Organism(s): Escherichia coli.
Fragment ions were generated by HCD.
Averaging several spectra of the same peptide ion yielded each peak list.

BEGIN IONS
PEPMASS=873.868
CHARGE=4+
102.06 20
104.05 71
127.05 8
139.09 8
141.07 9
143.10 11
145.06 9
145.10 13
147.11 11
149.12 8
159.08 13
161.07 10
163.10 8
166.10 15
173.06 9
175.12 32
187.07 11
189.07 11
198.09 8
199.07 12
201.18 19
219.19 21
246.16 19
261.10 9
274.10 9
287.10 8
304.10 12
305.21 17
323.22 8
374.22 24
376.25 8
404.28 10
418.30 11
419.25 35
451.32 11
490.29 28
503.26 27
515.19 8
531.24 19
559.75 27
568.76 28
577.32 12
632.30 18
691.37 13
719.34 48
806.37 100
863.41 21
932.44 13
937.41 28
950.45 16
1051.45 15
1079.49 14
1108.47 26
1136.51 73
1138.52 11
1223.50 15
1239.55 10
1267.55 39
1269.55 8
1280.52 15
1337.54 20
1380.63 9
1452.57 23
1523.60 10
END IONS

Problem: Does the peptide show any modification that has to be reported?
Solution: Yes. Present: an iTRAQ 8-plex tag on the N-terminus, deamidation on N20 and deamidation on N23.

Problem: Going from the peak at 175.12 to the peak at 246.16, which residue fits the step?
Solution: The match is alanine (A): gap 71.04, residue mass 71.04.

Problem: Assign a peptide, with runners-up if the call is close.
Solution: (itraq8)-NASNDGSEGMLGAGTGMDAN(deam)GGN(deam)GNMSSEEQAR
P(correct): 99%

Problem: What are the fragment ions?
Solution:
1136.51	b9
104.05	imm(M)
719.34	y6
1267.55	b10
419.25	b1
175.12	y1
490.29	b2
937.41	y8
503.26	y4
1108.47	y10
374.22	y3
1452.57	y14
863.41	b6
102.06	imm(E)
1337.54	y13
246.16	y2
632.30	y5
305.21	tag ion
950.45	b7
1223.50	y11
1051.45	y9
1280.52	y12
1079.49	b8
159.08	int AS
932.44	b7-18
691.37	b4
577.32	b3
304.10	int GMD
187.07	int EG
189.07	int GM
1239.55	a10
161.07	int GM-28
1523.60	y15
145.06	int GS
173.06	int DG
274.10	int GSE
1380.63	b11
141.07	int AS-18
127.05	int GS-18
287.10	int NDG

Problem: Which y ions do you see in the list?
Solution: y1, y2, y3, y4, y5, y6, y8, y9, y10, y11, y12, y13, y14 and y15.

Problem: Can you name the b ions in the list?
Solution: b1, b2, b3, b4, b6, b7, b8, b9, b10 and b11.